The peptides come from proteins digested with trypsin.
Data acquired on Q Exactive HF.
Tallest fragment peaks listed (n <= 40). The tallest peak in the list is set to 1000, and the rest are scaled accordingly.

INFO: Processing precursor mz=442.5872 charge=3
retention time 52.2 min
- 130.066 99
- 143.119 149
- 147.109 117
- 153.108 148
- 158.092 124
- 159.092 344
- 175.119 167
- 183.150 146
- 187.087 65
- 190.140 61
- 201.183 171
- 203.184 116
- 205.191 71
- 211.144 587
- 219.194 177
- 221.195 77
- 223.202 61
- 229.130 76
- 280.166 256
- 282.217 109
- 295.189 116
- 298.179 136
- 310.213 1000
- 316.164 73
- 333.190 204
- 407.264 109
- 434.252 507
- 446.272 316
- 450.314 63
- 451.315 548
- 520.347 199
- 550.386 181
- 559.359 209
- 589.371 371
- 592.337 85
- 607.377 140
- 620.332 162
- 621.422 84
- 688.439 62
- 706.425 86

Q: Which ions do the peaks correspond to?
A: 175.119 [y1 +R], 333.190 [y3 +SA], 446.272 [y4 +L], 559.359 [y5 +L], 706.425 [y6 +F], 434.252 [b1 +[+304.2054]-E], 620.332 [b2 +W], 158.092 [y1-NH3], 229.130 [y2-NH3], 316.164 [y3-NH3], 592.337 [a2], 159.092 [imm(W)]

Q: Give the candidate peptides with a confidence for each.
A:
1) [+304.2054]-EWFLLSAR, probability 99%

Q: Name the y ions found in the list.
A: y1, y3, y4, y5 and y6.

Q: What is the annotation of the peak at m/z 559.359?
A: mz=559.359; ion=y5; description=the last 5 residues (LLSAR), charge 1+

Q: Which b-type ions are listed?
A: b1 and b2.